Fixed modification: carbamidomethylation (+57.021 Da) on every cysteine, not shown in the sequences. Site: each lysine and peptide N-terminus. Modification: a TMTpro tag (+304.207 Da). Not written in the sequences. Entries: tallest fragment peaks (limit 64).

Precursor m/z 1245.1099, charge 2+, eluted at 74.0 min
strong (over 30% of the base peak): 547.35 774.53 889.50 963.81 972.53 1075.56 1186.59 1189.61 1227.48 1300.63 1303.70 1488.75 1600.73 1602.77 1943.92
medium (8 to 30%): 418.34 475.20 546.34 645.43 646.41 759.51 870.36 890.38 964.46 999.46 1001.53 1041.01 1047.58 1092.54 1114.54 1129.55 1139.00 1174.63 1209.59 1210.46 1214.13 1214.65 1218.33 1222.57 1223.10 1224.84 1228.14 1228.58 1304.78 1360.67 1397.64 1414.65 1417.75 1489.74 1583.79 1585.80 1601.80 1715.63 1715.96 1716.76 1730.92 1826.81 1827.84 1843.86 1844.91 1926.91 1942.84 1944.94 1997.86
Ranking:
1. IEVQDWNNGGANQNVATFAH, 0.99
Molecular formula: C102[13C]7H162N30[15N]2O35; Calculated mass: 2488.2056 Da; Intensity explained: 72%; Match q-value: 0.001; Protein match: Uncharacterized protein (KY5_6637c, A0A291QJN8); Measured neutral mass: 2488.205 Da
Interpreted peaks: 475.20 y4+ | 546.34 y5+ +A | 645.43 y6+ +V | 759.51 y7+ +N | 1001.53 y9+ +NQ | 1129.55 y11+ +GA | 1186.59 y12+ +G | 1300.63 y13+ +N | 1414.65 y14+ +N | 1600.73 y15+ +W | 1715.63 y16+ +D | 1843.86 y17+ +Q | 1942.84 y18+ +V | 418.34 b1+ +I | 547.35 b2+ +E | 646.41 b3+ +V | 774.53 b4+ +Q | 889.50 b5+ +D | 1075.56 b6+ +W | 1189.61 b7+ +N | 1303.70 b8+ +N | 1360.67 b9+ +G | 1417.75 b10+ +G | 1488.75 b11+ +A | 1602.77 b12+ +N | 1730.92 b13+ +Q | 1844.91 b14+ +N | 1943.92 b15+ +V | 870.36 y8-NH3+ | 1397.64 y14-NH3+ | 1583.79 y15-NH3+ | 1585.80 b12-NH3+ | 1827.84 b14-NH3+ | 1926.91 b15-NH3+ | 1047.58 a6+ | 1826.81 y17-NH3+ or b14-H2O+ | 890.38 b5+ isotope | 1304.78 b8+ isotope | 1489.74 b11+ isotope | 1601.80 y15+ isotope | 1944.94 b15+ isotope

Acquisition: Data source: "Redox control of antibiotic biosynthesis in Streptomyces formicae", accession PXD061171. The origin of the sample is Streptomyces formicae. Experimental condition: material: whole-cell biomass; medium: SFM agar; time: 5 days growth. Protease: trypsin. MS/MS on Orbitrap Eclipse, fragmentation by CID. Fragment tolerance: 0.5 m/z.